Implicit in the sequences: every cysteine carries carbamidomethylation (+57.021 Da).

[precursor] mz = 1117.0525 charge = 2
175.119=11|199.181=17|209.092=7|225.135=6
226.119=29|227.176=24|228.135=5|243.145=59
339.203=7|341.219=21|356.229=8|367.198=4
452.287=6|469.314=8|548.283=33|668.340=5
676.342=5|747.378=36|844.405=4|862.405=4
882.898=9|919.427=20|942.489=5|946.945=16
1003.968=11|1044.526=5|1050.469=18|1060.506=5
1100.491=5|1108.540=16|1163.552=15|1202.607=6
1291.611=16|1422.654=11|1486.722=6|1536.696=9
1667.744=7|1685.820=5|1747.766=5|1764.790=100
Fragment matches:
175.12 y1
548.28 y4
676.34 y5
747.38 y6
862.41 y7
919.43 y8
1050.47 y9
1163.55 y10
1291.61 y11
1422.65 y12
1536.70 y13
1667.74 y14
1764.79 y15
882.90 y15^2
946.95 y16^2
1003.97 y17^2
1060.51 y18^2
227.18 b2
341.22 b3
469.31 b4
942.49 b8
1486.72 b13
1685.82 b15
1747.77 y15-NH3
452.29 b4-NH3
199.18 a2
1108.54 precursor-NH3^2
226.12 internal QP
228.14 internal LN
243.15 internal NK
356.23 internal LNK
Proposed sequence: ILNKPMNMQLMGDAQPFER
Estimated probability: 0.99
Modifications: none | Intensity explained: 92% | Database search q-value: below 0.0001 | Measured neutral mass: 2232.090 Da | Order taken from the database: P16-E18

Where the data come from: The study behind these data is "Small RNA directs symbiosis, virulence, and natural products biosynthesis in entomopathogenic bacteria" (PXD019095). Species: Photorhabdus laumondii. Protein cleavage by trypsin. The measurements were made on Q Exactive.